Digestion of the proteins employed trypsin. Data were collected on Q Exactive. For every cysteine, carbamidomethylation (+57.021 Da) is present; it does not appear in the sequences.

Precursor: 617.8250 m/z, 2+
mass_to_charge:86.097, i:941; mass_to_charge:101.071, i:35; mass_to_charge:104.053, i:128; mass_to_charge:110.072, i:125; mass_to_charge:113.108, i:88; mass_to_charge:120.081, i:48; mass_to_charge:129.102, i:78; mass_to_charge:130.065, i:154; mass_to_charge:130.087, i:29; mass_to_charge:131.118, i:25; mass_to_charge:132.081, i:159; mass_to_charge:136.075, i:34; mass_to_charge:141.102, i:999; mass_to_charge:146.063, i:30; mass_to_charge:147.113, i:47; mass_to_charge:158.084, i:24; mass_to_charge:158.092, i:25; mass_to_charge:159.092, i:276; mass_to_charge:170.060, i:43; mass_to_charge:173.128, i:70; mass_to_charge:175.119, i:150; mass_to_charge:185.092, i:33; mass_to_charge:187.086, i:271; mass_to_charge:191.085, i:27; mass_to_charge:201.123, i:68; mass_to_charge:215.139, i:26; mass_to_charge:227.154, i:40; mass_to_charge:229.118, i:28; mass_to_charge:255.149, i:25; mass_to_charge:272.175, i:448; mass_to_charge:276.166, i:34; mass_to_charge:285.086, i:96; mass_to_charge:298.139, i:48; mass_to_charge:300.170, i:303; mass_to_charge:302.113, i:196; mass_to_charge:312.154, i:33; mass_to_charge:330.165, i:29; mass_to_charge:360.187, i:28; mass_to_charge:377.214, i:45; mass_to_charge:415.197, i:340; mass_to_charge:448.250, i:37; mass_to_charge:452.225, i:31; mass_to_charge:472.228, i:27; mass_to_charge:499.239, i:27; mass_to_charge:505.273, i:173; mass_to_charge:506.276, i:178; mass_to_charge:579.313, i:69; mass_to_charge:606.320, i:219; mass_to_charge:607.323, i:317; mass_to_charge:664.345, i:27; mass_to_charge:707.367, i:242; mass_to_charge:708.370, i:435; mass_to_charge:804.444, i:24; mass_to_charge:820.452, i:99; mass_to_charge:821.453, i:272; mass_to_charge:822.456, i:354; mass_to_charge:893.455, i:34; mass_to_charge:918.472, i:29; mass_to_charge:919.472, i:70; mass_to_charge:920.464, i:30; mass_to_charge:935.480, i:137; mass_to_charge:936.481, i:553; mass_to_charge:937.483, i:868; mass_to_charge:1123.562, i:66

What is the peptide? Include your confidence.
1. LWDLTTGATTR (0.99)

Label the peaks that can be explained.
imm L/I = 86.10, a2+ = 272.18, b3+ = 415.20, b2+ = 300.17, imm W = 159.09, y7+ = 707.37, y6+ = 606.32, y5+ = 505.27, y1+ = 175.12, y9+ = 935.48, y8+ = 820.45, y3+ = 377.21, y4+ = 448.25, y2+ = 276.17, internal-DLT-H2O = 312.15, internal-DLT = 330.17, y3-NH3+ = 360.19, y1-NH3+ = 158.09

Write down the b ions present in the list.
b2 and b3.

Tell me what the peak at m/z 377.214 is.
At m/z 377.214 the ion is y3+, which denotes the last 3 residues (TTR), charge 1+.

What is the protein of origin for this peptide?
Small ribosomal subunit protein RACK1 (rack1, A0A8P4K825), residues 156 to 166.

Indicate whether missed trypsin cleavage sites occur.
There are none.